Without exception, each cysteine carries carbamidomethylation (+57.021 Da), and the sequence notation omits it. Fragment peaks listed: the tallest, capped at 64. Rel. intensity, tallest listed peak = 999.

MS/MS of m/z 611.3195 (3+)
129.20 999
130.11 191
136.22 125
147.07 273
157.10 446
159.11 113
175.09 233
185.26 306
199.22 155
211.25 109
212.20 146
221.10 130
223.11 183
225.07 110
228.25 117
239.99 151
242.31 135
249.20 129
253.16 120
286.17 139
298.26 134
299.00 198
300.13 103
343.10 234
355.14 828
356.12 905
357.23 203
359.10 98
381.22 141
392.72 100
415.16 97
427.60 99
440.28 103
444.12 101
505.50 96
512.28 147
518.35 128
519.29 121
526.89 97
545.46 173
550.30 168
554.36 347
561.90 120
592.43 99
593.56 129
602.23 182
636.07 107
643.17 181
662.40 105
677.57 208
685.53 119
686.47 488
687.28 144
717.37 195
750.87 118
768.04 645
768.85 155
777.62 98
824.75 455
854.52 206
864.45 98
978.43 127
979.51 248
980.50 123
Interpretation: ALIYSTSNKHSWTPAR [99%]
Monoisotopic mass: 1830.9377 Da | Error: -0.6 ppm | Protein match: Immunoglobulin lambda variable 7-43 (IGLV7-43, P04211) | Observed mass: 1830.937 Da | Residues the ladder does not order: A1-L2, S7-K9, S11-W12, P14-A15
Peak labels: 136.22 is immonium Y; 157.10 is a2+ or y1-H2O+; 159.11 is immonium W; 175.09 is y1+; 185.26 is b2+; 228.25 is y2-H2O+; 298.26 is b3+; 343.10 is y3+; 444.12 is y4+; 592.43 is y10++; 643.17 is y11++; 686.47 is y12++; 717.37 is y6+; 768.04 is y13++; 824.75 is y14++; 854.52 is y7+; 978.43 is b9+

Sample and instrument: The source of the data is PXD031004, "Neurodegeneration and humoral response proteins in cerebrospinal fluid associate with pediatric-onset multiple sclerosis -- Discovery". The material is from Homo sapiens. Sample conditions: material: cerebrospinal fluid; time: first demyelinating attack. Cleaved with trypsin. The experiment used Orbitrap Fusion as its mass spectrometer. Fragments were measured at unit resolution, so match them within 0.5 m/z.